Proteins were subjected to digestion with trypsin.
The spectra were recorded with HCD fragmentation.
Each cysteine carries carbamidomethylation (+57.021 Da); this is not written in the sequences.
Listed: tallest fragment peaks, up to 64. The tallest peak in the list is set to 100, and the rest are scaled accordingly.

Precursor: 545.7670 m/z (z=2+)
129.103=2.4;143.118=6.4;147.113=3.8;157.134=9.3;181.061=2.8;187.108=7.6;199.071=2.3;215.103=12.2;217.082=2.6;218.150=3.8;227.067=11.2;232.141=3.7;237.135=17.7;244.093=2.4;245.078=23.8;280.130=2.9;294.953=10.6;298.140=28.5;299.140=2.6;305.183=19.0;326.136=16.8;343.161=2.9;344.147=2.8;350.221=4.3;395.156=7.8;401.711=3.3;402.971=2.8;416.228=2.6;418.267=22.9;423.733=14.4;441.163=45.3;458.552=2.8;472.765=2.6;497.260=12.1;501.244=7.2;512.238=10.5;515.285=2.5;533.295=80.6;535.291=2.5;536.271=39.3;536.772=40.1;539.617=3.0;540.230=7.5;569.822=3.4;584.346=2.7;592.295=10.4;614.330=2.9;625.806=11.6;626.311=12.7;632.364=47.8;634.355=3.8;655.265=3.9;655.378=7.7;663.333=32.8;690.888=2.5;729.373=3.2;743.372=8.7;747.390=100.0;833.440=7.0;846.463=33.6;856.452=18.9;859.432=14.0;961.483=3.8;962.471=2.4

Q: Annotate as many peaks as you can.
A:
147.113,y1
218.150,y2
305.183,y3
418.267,y4
533.295,y5
632.364,y6
747.390,y7
846.463,y8
423.733,y8(2+)
961.483,y9
245.078,b2
344.147,b3
129.103,y1-18
515.285,y5-18
729.373,y7-18
227.067,b2-18
326.136,b3-18
441.163,b4-18
540.230,b5-18
655.265,b6-18
217.082,a2
187.108,int. DV-28
215.103,int. DV

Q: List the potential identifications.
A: Q[Deamidated]DVDVDLSAK
Confidence: 0.99

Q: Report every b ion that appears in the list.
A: b2 and b3.

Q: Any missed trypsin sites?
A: None present.

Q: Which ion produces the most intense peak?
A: m/z 747.390 represents y7, namely the last 7 residues (DVDLSAK), charge 1+.

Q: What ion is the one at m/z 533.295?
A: The signal at m/z 533.295 corresponds to y5, namely the last 5 residues (DLSAK), charge 1+.